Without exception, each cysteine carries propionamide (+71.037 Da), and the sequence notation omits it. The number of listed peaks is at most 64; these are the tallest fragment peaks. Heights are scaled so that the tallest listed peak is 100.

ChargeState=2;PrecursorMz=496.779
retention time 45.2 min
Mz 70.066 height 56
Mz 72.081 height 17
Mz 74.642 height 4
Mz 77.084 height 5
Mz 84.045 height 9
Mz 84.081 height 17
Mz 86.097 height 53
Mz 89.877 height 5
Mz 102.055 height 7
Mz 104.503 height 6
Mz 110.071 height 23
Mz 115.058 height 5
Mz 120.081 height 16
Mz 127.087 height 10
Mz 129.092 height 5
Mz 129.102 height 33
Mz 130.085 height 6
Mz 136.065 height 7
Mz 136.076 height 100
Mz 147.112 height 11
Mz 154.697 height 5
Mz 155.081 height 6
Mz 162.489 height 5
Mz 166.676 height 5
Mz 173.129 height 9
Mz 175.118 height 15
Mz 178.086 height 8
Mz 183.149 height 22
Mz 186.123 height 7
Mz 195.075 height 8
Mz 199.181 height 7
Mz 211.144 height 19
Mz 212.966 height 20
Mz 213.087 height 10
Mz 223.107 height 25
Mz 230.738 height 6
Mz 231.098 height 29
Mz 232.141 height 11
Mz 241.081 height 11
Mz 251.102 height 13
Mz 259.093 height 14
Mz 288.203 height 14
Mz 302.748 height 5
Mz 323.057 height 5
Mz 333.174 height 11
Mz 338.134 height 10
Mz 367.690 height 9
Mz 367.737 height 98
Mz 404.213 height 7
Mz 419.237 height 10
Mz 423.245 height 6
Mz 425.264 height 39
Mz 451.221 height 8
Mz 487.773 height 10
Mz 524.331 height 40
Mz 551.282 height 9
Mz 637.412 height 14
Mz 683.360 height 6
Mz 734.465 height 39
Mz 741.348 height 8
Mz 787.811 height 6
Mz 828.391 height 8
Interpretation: EEPLVHLR (prob. 99%)
Modified residues: none | Backbone bonds with an ion: 6 of 7 | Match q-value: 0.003 | Measured neutral mass: 991.543 Da | Cleavage: one end was not made by the enzyme | Order not shown by the fragments: none
Fragment assignments:
immonium P 70.066
immonium V 72.081
immonium E-H2O 84.045
immonium L/I 86.097
a1 102.055
immonium H 110.071
y1 175.118
internal PL-CO 183.149
internal PL 211.144
a2 231.098
b2-H2O 241.081
b2 259.093
y2 288.203
b3-H2O 338.134
y6^2+ 367.737
y3 425.264
b4-H2O 451.221
precursor-H2O^2+ 487.773
y4 524.331
y5 637.412
y6 734.465

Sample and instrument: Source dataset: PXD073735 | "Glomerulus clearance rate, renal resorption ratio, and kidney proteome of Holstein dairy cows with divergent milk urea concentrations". Organism: Bos taurus. Conditions of this sample: strain: German Holstein; material: kidney cortex and medulla; medium: total mixed ration, 15% crude protein. For digestion, trypsin was used. Recorded on Q Exactive HF.